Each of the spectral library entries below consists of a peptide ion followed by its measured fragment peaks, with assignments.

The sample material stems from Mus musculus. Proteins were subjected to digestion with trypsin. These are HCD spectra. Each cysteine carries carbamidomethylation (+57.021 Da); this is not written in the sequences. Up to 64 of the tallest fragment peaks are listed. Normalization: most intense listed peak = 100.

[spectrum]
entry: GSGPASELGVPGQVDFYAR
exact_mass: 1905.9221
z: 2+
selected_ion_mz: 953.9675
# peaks
(136.08 : 4) Imm-Y, (147.11 : 2), (169.10 : 4) internal PA, (175.12 : 6) y1, (226.12 : 3) internal GPA, (228.13 : 2) internal QV, (268.17 : 5), (270.14 : 2), (295.14 : 3), (313.15 : 2) internal SGPA
(352.16 : 4) b5-H2O, (370.17 : 3) b5, (385.17 : 3) internal PASE, (409.22 : 2) y3, (439.19 : 2) b6-H2O, (457.20 : 2) b6, (498.26 : 2), (501.18 : 3), (550.23 : 3), (555.28 : 3) internal PASELG
(556.29 : 9) y4, (568.23 : 5) b7-H2O, (572.22 : 6), (586.25 : 3) b7, (643.25 : 7), (654.32 : 2), (663.31 : 2), (671.33 : 4) y5, (681.32 : 6) b8-H2O, (683.36 : 2)
(699.33 : 3) b8, (738.34 : 4) b9-H2O, (756.35 : 3) b9, (809.41 : 2), (810.41 : 2), (811.42 : 2), (816.42 : 2), (819.40 : 4), (827.42 : 4) a10, (837.41 : 11) b10-H2O
(855.42 : 6) b10, (901.45 : 2), (921.50 : 4), (921.97 : 3), (936.42 : 4), (944.97 : 4) p-H2O^2, (1035.49 : 2) y9-NH3, (1052.51 : 100) y9, (1091.59 : 10), (1092.60 : 20)
(1131.59 : 3), (1151.59 : 7) y10, (1190.67 : 4), (1191.67 : 8), (1208.60 : 31) y11, (1225.60 : 3), (1237.59 : 2), (1321.69 : 15) y12, (1391.77 : 3), (1392.80 : 4)
(1450.74 : 7) y13, (1520.81 : 2), (1537.77 : 6) y14, (1841.98 : 4)
Match probability: 99%